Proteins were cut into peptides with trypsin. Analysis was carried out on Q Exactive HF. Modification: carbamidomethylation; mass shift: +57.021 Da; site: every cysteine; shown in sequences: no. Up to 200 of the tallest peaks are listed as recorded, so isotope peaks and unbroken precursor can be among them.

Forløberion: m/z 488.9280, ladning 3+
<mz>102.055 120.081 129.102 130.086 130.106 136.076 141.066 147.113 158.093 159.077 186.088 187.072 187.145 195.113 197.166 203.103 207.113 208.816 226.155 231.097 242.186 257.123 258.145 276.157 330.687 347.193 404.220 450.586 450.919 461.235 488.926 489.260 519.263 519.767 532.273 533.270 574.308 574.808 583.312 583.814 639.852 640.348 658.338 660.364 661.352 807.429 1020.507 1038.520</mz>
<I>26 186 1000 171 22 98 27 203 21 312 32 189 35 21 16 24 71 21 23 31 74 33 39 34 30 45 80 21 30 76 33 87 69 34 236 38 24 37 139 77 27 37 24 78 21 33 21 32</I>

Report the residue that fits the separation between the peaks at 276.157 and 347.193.
The difference is 71.036, which corresponds to alanine (A), residue mass 71.037.

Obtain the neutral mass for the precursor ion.
1463.762 Da, calculated as (m/z − 1.00728) × 3.

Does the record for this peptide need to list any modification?
No modification to report.

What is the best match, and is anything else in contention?
DALKTEFKANAEK
Confidence: 99%

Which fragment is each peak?
Imm-E	102.055
Imm-F	120.081
y1-H2O	129.102
y1-NH3	130.086
y1-H2O iso1	130.106
y1	147.113
internal AN-CO	158.093
a2	159.077
internal AN	186.088
b2	187.072
internal TE-CO	203.103
internal TE	231.097
internal LK	242.186
internal ANA	257.123
y2-H2O	258.145
y2	276.157
y6++	330.687
y3	347.193
y7++	404.220
y12+++	450.586
y12+++ iso1	450.919
y4	461.235
prec+++	488.926
y9++	519.263
y9++ iso1	519.767
y5	532.273
y10-H2O++	574.308
y10-NH3++	574.808
y10++	583.312
y10++ iso1	583.814
y11++	639.852
y11++ iso1	640.348
b6	658.338
y6	660.364
y7	807.429
y9-NH3	1020.507